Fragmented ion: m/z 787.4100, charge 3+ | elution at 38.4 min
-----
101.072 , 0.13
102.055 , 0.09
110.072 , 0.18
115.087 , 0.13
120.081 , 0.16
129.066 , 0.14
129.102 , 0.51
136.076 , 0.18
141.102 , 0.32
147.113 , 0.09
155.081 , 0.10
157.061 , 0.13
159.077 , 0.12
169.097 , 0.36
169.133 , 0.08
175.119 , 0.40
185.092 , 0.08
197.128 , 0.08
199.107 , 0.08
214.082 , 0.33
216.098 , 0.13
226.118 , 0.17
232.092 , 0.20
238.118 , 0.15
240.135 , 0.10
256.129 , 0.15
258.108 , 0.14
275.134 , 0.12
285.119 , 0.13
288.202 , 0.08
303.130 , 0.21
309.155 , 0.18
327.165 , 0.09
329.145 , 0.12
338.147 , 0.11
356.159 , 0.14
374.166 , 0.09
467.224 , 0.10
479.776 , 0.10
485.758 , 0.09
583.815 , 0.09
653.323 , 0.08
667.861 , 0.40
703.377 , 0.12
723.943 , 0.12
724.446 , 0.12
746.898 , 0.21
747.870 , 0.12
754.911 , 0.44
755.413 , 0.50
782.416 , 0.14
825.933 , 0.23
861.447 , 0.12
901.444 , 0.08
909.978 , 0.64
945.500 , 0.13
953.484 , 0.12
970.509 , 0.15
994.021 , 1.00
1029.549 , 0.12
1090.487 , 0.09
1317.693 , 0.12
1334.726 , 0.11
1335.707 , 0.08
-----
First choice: SSGAAPAPASASAPAPVPGGEAERVR
Reliability: 90%
Competing matches: none found
PTMs: none; Theoretical neutral mass: 2359.1880 Da; Precursor mass error: +8.5 ppm; Bond coverage: 14 of 25; Organism: Homo sapiens; Measured neutral mass: 2359.208 Da; Order not fixed by the main ion series: S1-G3, P14-A15, P16-V17, P18-V25
Labelled peaks:
| m/z | ion |
|---|---|
| 101.072 | GA-28 internal |
| 102.055 | imm. E |
| 129.066 | GA internal |
| 141.102 | AP-28 internal |
| 155.081 | PG internal |
| 157.061 | b2-18 |
| 159.077 | AS internal |
| 169.097 | AP internal |
| 169.133 | PV-28 internal |
| 175.119 | y1 |
| 197.128 | PV internal |
| 214.082 | b3-18 |
| 216.098 | SGA internal |
| 232.092 | b3 |
| 238.118 | PAS-18 internal |
| 240.135 | AAP internal |
| 256.129 | PAS internal |
| 258.108 | GEA internal |
| 275.134 | a4 |
| 285.119 | b4-18 |
| 303.130 | b4 |
| 327.165 | APAS internal |
| 356.159 | b5-18 |
| 374.166 | b5 |
| 485.758 | y9(2+) |
| 583.815 | y11(2+) |
| 667.861 | y13(2+) |
| 703.377 | y14(2+) |
| 746.898 | y15(2+) |
| 782.416 | y16(2+) |
| 825.933 | y17(2+) |
| 861.447 | y18(2+) |
| 909.978 | y19(2+) |
| 945.500 | y20(2+) |
| 953.484 | y9-17 |
| 970.509 | y9 |
| 994.021 | y21(2+) |
| 1029.549 | y22(2+) |
| 1317.693 | y13-17 |
| 1334.726 | y13 |

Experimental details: Organism of origin: Homo sapiens. Sample details: material: peripheral blood mononuclear cells; treatment: inflammatory stimulation plus dexamethasone; extract: nuclear proteins; method: Q Exactive LC-MS/MS. Protein cleavage by trypsin. Acquired with HCD fragmentation.